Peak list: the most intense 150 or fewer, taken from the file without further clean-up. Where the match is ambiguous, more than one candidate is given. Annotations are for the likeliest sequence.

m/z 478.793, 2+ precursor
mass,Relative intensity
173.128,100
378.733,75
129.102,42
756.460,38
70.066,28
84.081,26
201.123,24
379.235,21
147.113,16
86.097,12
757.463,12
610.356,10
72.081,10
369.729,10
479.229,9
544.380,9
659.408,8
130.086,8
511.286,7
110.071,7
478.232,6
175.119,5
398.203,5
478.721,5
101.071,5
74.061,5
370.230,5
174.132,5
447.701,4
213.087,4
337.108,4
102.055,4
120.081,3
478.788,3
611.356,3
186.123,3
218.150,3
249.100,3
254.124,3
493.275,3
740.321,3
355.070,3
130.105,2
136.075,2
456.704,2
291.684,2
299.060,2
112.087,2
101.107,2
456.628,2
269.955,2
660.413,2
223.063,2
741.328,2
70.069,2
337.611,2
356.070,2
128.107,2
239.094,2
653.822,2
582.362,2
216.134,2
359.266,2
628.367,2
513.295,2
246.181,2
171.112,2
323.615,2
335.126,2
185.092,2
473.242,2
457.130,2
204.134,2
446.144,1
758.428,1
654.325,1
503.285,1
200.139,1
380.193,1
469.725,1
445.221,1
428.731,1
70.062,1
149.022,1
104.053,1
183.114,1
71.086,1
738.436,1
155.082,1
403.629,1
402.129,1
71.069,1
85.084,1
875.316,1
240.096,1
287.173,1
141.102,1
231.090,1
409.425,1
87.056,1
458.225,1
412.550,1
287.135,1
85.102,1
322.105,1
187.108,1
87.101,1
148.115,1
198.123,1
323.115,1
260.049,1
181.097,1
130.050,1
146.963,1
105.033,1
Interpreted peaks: 147.11 = y1 +K; 246.18 = y2 +V; 359.27 = y3 +L; 544.38 = y5 +GK; 659.41 = y6 +D; 756.46 = y7 +P; 378.73 = y7 2+; 201.12 = b2 +TV; 129.10 = y1-H2O; 130.09 = y1-NH3; 369.73 = y7-H2O 2+; 183.11 = b2-H2O; 74.06 = a1; 173.13 = a2; 478.79 = p 2+; 185.09 = PD-CO internal; 186.12 = GK internal; 213.09 = PD internal; 398.20 = PDGK internal; 511.29 = PDGKL internal; 610.36 = PDGKLV internal; 70.07 = immonium P; 72.08 = immonium V; 84.08 = immonium K-NH3; 86.10 = immonium L/I; 101.11 = immonium K; 71.07 = immonium P iso1; 85.08 = immonium K-NH3 iso1; 87.10 = immonium L/I iso1; 130.11 = y1-H2O iso1; 148.12 = y1 iso1; 174.13 = a2 iso1; 370.23 = y7-H2O 2+ iso1; 379.24 = y7 2+ iso1; 611.36 = PDGKLV internal iso1; 660.41 = y6 iso1; 757.46 = y7 iso1
Peptide call: TVPDGKLVK, firm
Modified residues: none
Monoisotopic mass: 955.5702 Da
Share of listed intensity explained: 76%
Measured neutral mass: 955.571 Da
Residues whose order the peaks leave open: T1-V2, G5-K6

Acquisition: Organisms in this study: Homo sapiens and Mus musculus. Proteolysis was carried out with trypsin. Data were collected on Q Exactive.